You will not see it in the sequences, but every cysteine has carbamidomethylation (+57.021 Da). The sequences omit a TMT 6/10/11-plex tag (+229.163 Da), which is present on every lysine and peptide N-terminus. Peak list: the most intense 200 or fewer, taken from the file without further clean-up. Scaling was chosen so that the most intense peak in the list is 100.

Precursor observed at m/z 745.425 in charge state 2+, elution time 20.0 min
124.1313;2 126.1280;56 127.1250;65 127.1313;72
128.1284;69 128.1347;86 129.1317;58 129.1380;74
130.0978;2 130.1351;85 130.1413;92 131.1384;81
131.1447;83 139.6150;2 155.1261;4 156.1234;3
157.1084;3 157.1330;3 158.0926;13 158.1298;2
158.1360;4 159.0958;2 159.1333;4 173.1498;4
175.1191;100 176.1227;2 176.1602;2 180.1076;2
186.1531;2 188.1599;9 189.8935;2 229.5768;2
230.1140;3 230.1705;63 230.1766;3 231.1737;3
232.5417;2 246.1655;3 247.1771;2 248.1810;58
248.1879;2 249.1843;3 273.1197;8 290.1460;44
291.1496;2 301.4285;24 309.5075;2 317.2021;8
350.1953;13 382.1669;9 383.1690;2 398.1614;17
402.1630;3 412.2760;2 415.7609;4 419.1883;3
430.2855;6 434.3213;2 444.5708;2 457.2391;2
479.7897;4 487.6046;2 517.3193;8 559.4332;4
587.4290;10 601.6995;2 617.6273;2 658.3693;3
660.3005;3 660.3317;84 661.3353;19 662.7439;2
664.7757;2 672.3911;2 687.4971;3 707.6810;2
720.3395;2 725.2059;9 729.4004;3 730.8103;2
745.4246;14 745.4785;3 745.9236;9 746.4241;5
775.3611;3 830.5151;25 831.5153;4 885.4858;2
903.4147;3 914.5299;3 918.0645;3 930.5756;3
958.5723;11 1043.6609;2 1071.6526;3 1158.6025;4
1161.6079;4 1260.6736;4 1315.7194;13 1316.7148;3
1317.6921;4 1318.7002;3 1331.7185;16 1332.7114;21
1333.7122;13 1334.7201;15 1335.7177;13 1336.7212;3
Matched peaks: {"175.12": "y1", "290.15": "y2", "419.19": "y3", "660.33": "y5", "775.36": "y6", "903.41": "y7", "587.43": "b1", "830.52": "b3", "1071.65": "b5", "1315.72": "b7", "658.37": "b7++", "157.11": "y1-H2O", "158.09": "y1-NH3", "273.12": "y2-NH3", "402.16": "y3-NH3", "559.43": "a1", "687.50": "a2", "1043.66": "a5", "745.42": "precursor++", "230.17": "tag ion", "126.13": "reporter ion", "127.13": "reporter ion", "127.13": "reporter ion", "128.13": "reporter ion", "128.13": "reporter ion", "129.13": "reporter ion", "129.14": "reporter ion", "130.14": "reporter ion", "130.14": "reporter ion", "131.14": "reporter ion", "131.14": "reporter ion", "159.10": "y1-NH3 M+1", "176.12": "y1 M+1", "231.17": "tag ion M+1", "291.15": "y2 M+1", "661.34": "y5 M+1", "745.92": "precursor++ M+1", "746.42": "precursor++ M+2", "831.52": "b3 M+1", "1316.71": "b7 M+1"}
Rank 1: KQDLQEDR [leaning, 65%]; else KQDLQDER [doubtful, 5%]
The order of two neighbouring residues is in doubt.
Observed mass: 1488.835 Da

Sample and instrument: The sample was sourced from Mus musculus. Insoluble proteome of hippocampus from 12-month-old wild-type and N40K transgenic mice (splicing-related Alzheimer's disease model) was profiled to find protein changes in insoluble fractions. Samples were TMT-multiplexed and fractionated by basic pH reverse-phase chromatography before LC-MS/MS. Experimental condition: run type: fraction series; material: hippocampus; time: 12 months of age; extract: RIPA-insoluble fraction (8 M urea, 2% SDS); tmt mix: wild type and N40K transgenic; fraction: 35. Proteolytic enzyme: trypsin. Tandem mass spectra were obtained on Q Exactive HF by means of HCD fragmentation.